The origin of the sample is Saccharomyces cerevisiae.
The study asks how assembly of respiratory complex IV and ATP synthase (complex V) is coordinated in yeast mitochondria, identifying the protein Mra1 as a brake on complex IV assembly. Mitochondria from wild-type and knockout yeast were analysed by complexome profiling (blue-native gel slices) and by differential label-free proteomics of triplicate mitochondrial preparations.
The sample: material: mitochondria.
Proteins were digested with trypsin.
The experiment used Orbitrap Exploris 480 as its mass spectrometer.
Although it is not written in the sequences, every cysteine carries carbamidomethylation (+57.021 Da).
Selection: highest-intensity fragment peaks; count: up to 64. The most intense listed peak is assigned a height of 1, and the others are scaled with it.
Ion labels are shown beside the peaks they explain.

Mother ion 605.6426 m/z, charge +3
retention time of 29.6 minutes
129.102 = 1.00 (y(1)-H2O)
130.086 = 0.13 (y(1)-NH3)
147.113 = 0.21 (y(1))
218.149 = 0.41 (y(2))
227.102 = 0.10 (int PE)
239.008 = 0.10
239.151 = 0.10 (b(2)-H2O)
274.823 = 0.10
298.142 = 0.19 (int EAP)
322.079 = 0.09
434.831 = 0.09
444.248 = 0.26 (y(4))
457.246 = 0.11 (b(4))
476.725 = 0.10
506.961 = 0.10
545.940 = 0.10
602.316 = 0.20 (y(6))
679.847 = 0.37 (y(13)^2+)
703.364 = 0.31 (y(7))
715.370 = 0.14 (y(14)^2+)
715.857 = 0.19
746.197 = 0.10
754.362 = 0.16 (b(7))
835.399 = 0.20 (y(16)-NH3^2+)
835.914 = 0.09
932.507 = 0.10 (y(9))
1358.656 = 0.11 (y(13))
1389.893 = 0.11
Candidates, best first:
- KQEAPAEETKTSAPEAK, probability 99%
Chemical formula: C76H127N21O30
Explained intensity: 78%
Backbone bonds with an ion: 9 of 16
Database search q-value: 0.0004
Protein: Dihydrolipoyllysine-residue acetyltransferase component of pyruvate dehydrogenase complex, mitochondrial (LAT1, P12695)
Position in protein: 147-163
Taxon: Saccharomyces cerevisiae
Measured neutral mass: 1813.906 Da
Residues whose order the peaks leave open: K1-E3, P5-E7, T9-K10, S12-A13, P14-E15